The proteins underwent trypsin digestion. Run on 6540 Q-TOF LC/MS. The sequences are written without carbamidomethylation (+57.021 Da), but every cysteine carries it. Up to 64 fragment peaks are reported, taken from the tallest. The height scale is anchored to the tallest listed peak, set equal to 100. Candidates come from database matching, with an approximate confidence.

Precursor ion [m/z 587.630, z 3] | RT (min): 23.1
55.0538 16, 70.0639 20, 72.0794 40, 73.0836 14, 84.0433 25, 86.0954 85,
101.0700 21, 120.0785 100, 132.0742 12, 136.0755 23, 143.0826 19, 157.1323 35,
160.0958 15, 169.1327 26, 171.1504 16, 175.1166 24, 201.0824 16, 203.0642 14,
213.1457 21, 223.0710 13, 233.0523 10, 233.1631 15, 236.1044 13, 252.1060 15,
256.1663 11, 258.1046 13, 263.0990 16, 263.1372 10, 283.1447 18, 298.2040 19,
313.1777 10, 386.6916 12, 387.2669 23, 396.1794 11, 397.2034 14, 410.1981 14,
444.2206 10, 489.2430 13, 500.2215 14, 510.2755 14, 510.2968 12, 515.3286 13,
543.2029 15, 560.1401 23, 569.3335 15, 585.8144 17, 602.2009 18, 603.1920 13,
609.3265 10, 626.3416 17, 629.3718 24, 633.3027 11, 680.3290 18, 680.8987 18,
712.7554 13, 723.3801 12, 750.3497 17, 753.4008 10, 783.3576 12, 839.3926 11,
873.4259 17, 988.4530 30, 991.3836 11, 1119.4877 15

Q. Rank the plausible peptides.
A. ALAEQLFDDENQLVR
Confidence in the match: high
Other contenders: n/a

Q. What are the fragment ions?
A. imm. V 72.0794 | imm. E-H2O 84.0433 | imm. L/I 86.0954 | imm. Q 101.0700 | imm. F 120.0785 | a2 157.1323 | y1 175.1166 | b3 256.1663 | y3 387.2669 | y4 515.3286 | b6-NH3 609.3265 | b6 626.3416 | y5 629.3718 | y11-NH3²⁺ 680.3290 | y7 873.4259 | y8 988.4530

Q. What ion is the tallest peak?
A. The peak at m/z 120.0785 belongs to imm. F, i.e. the immonium ion of phenylalanine.

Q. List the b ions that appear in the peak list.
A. b3 and b6.

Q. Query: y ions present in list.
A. y1, y3, y4, y5, y7 and y8.